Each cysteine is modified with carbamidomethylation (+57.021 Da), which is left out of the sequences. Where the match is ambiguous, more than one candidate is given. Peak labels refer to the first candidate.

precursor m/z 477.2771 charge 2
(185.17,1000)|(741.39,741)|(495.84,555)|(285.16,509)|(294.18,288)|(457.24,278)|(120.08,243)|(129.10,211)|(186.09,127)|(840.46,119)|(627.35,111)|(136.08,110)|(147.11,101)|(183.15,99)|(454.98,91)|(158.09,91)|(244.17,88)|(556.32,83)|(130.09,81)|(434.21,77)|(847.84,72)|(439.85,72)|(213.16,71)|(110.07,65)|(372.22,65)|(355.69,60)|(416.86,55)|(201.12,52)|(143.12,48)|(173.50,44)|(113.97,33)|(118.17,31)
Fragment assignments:
m/z 147.11: y1
m/z 294.18: y2
m/z 457.24: y3
m/z 556.32: y4
m/z 627.35: y5
m/z 741.39: y6
m/z 840.46: y7
m/z 213.16: b2
m/z 129.10: y1-H2O
m/z 130.09: y1-NH3
m/z 185.17: a2
m/z 158.09: int NA-CO
m/z 186.09: int NA
m/z 285.16: int VNA
m/z 120.08: immonium F
m/z 136.08: immonium Y
Possible peptides:
1. LVNAVYFK	0.99
Chemical formula: C47H72N10O11
Residues whose order the peaks leave open: none

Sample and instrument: Species of origin: Homo sapiens. The peptide ions were fragmented by HCD.